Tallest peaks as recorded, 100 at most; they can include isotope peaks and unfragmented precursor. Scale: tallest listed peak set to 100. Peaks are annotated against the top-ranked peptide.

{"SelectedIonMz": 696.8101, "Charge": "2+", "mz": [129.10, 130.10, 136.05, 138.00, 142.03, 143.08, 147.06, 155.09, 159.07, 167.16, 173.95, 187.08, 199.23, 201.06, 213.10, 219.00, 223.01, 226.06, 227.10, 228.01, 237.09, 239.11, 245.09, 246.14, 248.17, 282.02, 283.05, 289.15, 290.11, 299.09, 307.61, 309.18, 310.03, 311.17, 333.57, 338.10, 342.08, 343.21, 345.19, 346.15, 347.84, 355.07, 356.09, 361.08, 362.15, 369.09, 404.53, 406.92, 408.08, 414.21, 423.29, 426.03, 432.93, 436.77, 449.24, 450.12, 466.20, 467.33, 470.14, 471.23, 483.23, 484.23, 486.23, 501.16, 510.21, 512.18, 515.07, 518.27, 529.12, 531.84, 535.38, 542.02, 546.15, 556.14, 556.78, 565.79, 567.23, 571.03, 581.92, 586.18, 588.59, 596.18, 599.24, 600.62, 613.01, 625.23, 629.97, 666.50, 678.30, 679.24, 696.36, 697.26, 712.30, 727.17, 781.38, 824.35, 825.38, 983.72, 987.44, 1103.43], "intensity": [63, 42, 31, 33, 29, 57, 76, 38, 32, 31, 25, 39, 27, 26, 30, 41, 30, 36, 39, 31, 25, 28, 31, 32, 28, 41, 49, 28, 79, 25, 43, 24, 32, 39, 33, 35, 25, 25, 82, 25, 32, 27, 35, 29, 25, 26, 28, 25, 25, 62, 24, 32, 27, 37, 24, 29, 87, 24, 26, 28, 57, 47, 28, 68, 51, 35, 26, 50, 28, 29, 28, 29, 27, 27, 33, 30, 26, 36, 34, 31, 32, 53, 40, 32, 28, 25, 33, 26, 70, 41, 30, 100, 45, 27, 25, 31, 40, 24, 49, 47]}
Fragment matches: 147.06 = y1 +K | 248.17 = y2 +T | 345.19 = y3 +P | 512.18 = y4 +S[Phospho] | 599.24 = y5 +S | 712.30 = y6 +I | 825.38 = y7 +I | 1103.43 = y9 +YD | 143.08 = b2 +AA | 290.11 = b3 +M[Oxidation] | 129.10 = y1-H2O | 414.21 = y4-H3PO4 | 136.05 = immonium Y
Plausible peptides: {"AAM[Oxidation]YDIISS[Phospho]PTK": 0.98}
Modifications: oxidation on M3 and phosphorylation on S9
Molecular formula: C57H94N13O23PS
Monoisotopic mass: 1391.6044 Da
Explained intensity: 19%
From protein: Nipped-B-like protein (Nipbl, Q6KCD5)
Residues: 342-353
Order taken from the database: Y4-D5

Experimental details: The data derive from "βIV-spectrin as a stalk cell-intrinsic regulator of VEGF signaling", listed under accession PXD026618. Taxon: Mus musculus. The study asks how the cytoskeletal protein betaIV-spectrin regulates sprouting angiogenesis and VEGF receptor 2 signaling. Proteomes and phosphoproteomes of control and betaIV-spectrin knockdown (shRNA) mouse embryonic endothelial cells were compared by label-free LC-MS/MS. Conditions of this sample: material: endothelial cells; extract: phosphopeptide enrichment, Fe-NTA. Mass spectrometer used: Orbitrap Fusion Lumos. MS2 resolution: low (0.5 m/z tolerance).